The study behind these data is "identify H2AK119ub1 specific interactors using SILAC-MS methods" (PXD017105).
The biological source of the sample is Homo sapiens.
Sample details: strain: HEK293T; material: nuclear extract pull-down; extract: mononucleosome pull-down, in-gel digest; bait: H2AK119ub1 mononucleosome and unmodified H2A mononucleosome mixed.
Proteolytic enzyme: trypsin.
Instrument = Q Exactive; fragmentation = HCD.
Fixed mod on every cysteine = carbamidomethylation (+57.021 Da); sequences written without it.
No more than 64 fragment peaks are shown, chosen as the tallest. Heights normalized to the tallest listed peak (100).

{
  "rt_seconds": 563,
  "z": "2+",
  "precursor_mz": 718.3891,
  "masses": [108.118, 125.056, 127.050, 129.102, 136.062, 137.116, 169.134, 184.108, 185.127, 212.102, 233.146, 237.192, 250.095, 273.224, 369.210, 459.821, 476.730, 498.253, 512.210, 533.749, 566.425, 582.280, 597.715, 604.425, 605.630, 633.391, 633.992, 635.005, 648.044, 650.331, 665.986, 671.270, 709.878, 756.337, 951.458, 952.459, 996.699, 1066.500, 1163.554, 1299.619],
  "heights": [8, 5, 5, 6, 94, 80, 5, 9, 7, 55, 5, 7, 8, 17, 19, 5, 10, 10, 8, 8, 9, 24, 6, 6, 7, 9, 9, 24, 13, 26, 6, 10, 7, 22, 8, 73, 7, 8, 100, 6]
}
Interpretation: K[Label:13C(6)15N(2)]K[Label:13C(6)15N(2)]PNPVEEEPSR[Label:13C(6)15N(4)]
Probability correct: 99%
Calculated mass: 1434.7677 Da; Bond coverage: 8 of 11; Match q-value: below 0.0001; Residues whose order the peaks leave open: P5-V6, P10-S11
Fragment ions: y1 (185.127), y3 (369.210), y4 (498.253), y6 (756.337), y8 (952.459), y8++ (476.730), y9 (1066.500), y9++ (533.749), y10 (1163.554), y10++ (582.280), y11++ (650.331), b2 (273.224), precursor-NH3++ (709.878), PN-CO internal (184.108), PN internal (212.102)